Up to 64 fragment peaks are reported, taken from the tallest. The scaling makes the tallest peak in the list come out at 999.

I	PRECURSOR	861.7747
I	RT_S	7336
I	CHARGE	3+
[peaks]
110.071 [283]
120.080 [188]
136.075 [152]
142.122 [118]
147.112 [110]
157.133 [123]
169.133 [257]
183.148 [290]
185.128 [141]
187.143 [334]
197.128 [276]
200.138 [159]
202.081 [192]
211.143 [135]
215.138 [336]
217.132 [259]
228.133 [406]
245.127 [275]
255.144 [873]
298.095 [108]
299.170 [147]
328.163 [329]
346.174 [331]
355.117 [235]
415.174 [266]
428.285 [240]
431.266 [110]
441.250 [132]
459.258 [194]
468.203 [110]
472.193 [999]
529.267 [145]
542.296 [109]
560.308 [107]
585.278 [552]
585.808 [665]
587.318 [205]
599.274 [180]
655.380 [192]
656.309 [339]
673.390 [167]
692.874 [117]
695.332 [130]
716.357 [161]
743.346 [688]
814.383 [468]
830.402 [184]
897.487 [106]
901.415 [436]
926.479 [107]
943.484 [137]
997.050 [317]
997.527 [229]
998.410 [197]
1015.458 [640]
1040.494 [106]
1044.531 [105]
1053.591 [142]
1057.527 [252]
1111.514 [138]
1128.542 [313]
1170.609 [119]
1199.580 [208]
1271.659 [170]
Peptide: LTPFTIQENLNLALNSASAIGC(cam)HV
Match probability: 0.99
Modified residues: carbamidomethylation on C22 | Theoretical neutral mass: 2582.3163 Da | Intensity explained: 73% | Backbone bonds with an ion: 17 of 23 | From protein: Plastin-2 (LCP1, P13796) | Protein positions: 185-208 | Precursor neutral mass: 2582.302 Da | Specificity: one end was not made by the enzyme
Annotated peaks: 110.071: imm H, 120.080: imm F, 157.133: int LA-CO, 185.128: int LA, 187.143: a2, 197.128: b2-H2O, 200.138: int NL-CO, 202.081: int NS, 215.138: b2, 217.132: int PF-CO, 228.133: int NL, 245.127: int PF, 255.144: y2, 298.095: int C(cam)H, 299.170: int NLA, 328.163: int TPF-H2O, 346.174: int TPF, 355.117: int GC(cam)H, 415.174: y3, 431.266: a4, 441.250: b4-H2O, 459.258: b4, 468.203: int IGC(cam)H, 472.193: y4, 542.296: b5-H2O, 560.308: b5, 585.278: y5, 587.318: int PFTIQ, 655.380: b6-H2O, 656.309: y6, 673.390: b6, 716.357: int PFTIQE, 743.346: y7, 814.383: y8, 901.415: y9, 1015.458: y10, 1044.531: b9, 1111.514: y11-NH3, 1128.542: y11, 1199.580: y12, 1271.659: b11

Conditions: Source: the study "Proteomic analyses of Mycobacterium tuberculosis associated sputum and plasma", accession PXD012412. Organisms in this study: Mycobacterium tuberculosis and Homo sapiens. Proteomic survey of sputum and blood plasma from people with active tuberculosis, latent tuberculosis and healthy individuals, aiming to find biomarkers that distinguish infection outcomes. Protease used: trypsin. Spectra were recorded on Q Exactive using HCD fragmentation.